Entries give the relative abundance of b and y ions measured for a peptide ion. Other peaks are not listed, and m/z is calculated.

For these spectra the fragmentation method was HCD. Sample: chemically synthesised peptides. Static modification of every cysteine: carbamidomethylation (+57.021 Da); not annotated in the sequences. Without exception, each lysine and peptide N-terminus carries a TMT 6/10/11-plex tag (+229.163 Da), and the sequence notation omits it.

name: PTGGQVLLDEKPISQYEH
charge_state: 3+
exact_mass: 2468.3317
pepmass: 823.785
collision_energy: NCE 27
# Mass;relative abundance;assignment
156.077;100;y1
285.119;16;y2
448.183;11;y3
542.314;3;b4
576.241;3;y4
615.838;10;y8++
663.273;9;y5
670.372;13;b5
680.359;23;y9++
737.872;4;y10++
769.441;17;b6
794.414;4;y11++
798.972;100;b11++
850.956;4;y12++
873.410;26;y7
882.525;11;b7
904.040;28;b13++
947.556;18;b14++
995.609;5;b8
1011.585;28;b15++
1093.117;25;b16++
1110.636;18;b9
1157.638;76;b17++
1239.678;6;b10
1474.738;4;y10
//

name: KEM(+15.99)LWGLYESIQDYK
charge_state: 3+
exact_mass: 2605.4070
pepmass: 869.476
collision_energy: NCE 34
# Mass;relative abundance;assignment
270.173;3;y2++
294.218;3;b1++
358.739;16;b2++
376.276;50;y1
391.716;4;y4++
432.257;12;b3++
488.799;17;b4++
539.339;100;y2
581.838;20;b5++
587.428;5;b1
610.349;43;b6++
654.366;48;y3
666.891;47;b7++
748.423;21;b8++
782.425;65;y4
812.944;29;b9++
856.460;20;b10++
895.509;17;y5
913.002;2;b11++
976.590;3;b4
977.031;3;b12++
982.541;29;y6
1034.545;6;b13++
1111.583;17;y7
1162.669;2;b5
1219.691;3;b6
1274.647;10;y8
1332.775;2;b7
1387.731;2;y9
1444.752;4;y10
//

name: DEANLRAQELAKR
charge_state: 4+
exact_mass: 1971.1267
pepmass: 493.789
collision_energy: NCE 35
# Mass;relative abundance;assignment
175.119;38;y1
345.197;23;b1
358.753;100;y4++
423.274;8;y5++
464.756;15;b6++
474.240;46;b2
487.303;23;y6++
500.305;54;y11+++
522.822;85;y7++
543.320;46;y12+++
545.277;23;b3
564.304;23;b8++
600.012;69;b12+++
628.825;92;b9++
659.320;31;b4
685.367;15;b10++
//

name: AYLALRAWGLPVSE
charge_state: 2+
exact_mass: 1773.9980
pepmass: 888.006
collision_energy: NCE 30
# Mass;relative abundance;assignment
148.060;4;y1
235.092;26;y2
301.207;44;b1
334.161;4;y3
431.214;100;y4
464.271;28;b2
494.811;2;b7++
544.298;7;y5
577.355;21;b3
587.850;10;b8++
601.319;4;y6
616.361;15;b9++
648.392;16;b4
672.903;58;b10++
721.430;31;b11++
761.476;8;b5
770.964;70;b12++
787.398;4;y7
814.480;37;b13++
858.436;3;y8
917.577;7;b6
988.614;4;b7
1014.537;6;y9
1127.621;7;y10
1174.693;8;b8
1198.658;11;y11
1231.715;5;b9
1311.742;9;y12
1344.799;32;b10
1474.805;10;y13
//

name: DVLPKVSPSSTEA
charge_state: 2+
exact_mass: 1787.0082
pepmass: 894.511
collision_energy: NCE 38
# Mass;relative abundance;assignment
219.098;2;y2
320.145;1;y3
345.197;100;b1
444.266;61;b2
555.868;12;b6++
557.350;48;b3
591.262;4;y6
599.384;12;b7++
654.402;2;b4
678.294;1;y7
691.426;3;b9++
734.942;2;b10++
785.466;1;b11++
849.988;2;b12++
1011.660;3;b5
1110.729;1;b6
1197.761;1;b7
1231.673;6;y10
//

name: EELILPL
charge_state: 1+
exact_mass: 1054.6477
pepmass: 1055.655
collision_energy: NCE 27
# Mass;relative abundance;assignment
342.239;3;y3
359.213;3;b1
455.323;1;y4
488.255;11;b2
601.339;35;b3
714.424;100;b4
924.560;13;b6
//

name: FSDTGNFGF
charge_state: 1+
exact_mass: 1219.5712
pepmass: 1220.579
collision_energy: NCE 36
# Mass;relative abundance;assignment
166.086;1;y1
377.239;33;b1
464.271;15;b2
579.298;100;b3
680.345;16;b4
737.367;20;b5
851.410;39;b6
998.478;6;b7
1055.500;4;b8
//

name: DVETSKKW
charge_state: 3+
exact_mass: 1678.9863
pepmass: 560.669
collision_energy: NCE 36
# Mass;relative abundance;assignment
345.197;97;b1
444.266;32;b2
460.310;8;y3++
503.826;24;y4++
554.350;74;y5++
559.827;24;b6++
562.355;34;y2
573.308;61;b3
618.871;34;y6++
668.405;100;y7++
674.356;18;b4
1006.645;3;y4
1107.693;5;y5
1236.735;3;y6
//